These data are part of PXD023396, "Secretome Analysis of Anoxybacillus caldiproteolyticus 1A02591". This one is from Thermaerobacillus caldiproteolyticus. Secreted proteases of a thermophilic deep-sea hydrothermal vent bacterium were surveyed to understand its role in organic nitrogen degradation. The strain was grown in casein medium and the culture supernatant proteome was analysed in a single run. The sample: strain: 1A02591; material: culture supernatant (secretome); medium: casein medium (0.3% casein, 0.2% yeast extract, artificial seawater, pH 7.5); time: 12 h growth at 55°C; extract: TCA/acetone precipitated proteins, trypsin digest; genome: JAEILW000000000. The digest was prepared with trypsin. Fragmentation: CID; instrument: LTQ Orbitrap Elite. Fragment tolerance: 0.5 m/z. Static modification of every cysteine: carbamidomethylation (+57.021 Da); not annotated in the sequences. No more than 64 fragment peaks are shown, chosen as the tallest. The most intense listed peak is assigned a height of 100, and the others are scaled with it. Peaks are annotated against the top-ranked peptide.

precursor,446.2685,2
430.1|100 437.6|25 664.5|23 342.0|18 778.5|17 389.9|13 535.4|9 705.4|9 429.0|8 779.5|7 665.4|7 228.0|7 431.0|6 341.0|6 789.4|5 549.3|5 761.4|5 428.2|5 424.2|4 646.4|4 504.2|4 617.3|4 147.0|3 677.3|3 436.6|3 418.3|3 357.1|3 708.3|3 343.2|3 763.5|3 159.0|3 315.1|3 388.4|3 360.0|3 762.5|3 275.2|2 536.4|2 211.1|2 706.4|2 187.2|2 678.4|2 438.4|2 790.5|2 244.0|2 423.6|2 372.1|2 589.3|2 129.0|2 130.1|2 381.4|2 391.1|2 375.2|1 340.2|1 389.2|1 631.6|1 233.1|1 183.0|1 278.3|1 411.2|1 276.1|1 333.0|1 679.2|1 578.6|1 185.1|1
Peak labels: 147.0 y1, 211.1 b2-NH3, 228.0 b2, 275.2 y2, 357.1 b3, 388.4 y3, 389.9 y6++, 437.6 parent-H2O++, 504.2 b4, 535.4 y4, 536.4 y4 isotope, 617.3 b5, 646.4 y5-H2O, 664.5 y5, 665.4 y5 isotope, 761.4 y6-NH3, 762.5 y6-NH3 isotope, 778.5 y6, 779.5 y6 isotope
Peptide: INEFLKK
P(correct): 0.99
Mass error: -0.1 ppm
Matched intensity: 38%
Cleavages seen: 6 of 6
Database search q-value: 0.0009
Protein's organism: Thermaerobacillus caldiproteolyticus